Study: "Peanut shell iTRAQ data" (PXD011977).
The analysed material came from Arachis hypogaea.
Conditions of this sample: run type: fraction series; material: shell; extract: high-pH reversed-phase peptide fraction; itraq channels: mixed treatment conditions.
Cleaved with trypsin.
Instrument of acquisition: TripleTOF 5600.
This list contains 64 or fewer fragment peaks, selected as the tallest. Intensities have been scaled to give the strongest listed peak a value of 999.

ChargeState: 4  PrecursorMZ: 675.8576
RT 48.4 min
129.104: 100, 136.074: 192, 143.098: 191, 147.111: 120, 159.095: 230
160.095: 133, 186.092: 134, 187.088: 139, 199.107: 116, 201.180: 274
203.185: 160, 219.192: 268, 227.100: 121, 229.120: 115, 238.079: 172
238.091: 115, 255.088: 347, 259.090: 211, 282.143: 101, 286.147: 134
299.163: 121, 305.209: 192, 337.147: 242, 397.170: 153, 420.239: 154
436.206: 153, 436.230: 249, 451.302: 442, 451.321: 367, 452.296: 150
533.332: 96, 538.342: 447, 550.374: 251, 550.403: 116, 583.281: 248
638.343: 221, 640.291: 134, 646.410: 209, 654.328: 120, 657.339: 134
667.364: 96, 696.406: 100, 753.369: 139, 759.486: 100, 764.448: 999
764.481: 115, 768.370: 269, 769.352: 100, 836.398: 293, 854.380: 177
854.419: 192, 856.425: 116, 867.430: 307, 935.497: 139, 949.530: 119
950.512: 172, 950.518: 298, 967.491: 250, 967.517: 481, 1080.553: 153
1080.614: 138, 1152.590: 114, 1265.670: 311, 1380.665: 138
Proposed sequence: (itraq8)-FGEN(deam)TIIANIDTGVWPESK(itraq8)
Chance of being right: 0.99
Modified residues: an iTRAQ 8-plex tag on the N-terminus, deamidation on N4 and an iTRAQ 8-plex tag on K19 | Formula: C108[13C]14H190N28[15N]2O38 | Calculated monoisotopic mass: 2699.4268 Da | Error: -9.4 ppm | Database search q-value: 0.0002 | Stretches of unproven order: F1-E3, I7-N9, I10-V14, P16-E17
Assignments:
764.448 → y4+
538.342 → y2+
451.321 → y1+
1265.670 → b9+
950.518 → y5+
836.398 → b5-H2O+
967.491 → b6+
159.095 → immonium W
638.343 → b3+
854.419 → b5+
753.369 → b4+